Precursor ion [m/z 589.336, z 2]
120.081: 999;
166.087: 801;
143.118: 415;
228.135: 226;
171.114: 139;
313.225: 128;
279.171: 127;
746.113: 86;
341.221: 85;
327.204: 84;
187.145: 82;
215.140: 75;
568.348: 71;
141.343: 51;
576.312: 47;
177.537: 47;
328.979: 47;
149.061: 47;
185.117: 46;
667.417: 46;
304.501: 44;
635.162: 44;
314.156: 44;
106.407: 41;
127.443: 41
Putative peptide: GLGIINVMTLF
Confidence in the match: secure
Modifications: none
Molecular formula: C55H92N12O14S
Explained intensity: 85%
Bond coverage: 7 of 10
Organism: Bacillus subtilis
Precursor neutral mass: 1176.657 Da
Peptide ends: one end was not made by the enzyme
Residues whose order the peaks leave open: G1-L2, I5-N6, M8-T9
Peak identities:
- F immonium, 120.081
- a2, 143.118
- y1, 166.087
- b2, 171.114
- int(TL-28), 187.145
- int(TL), 215.140
- b3, 228.135
- y2, 279.171
- a4, 313.225
- int(INV), 327.204
- b4, 341.221
- b6, 568.348
- b7, 667.417

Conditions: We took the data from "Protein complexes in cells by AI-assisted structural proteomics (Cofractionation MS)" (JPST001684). Taxon: Bacillus subtilis subsp. subtilis str. 168. Conditions of this sample: strain: 168. The protease here was trypsin. The peptides were measured on Q Exactive.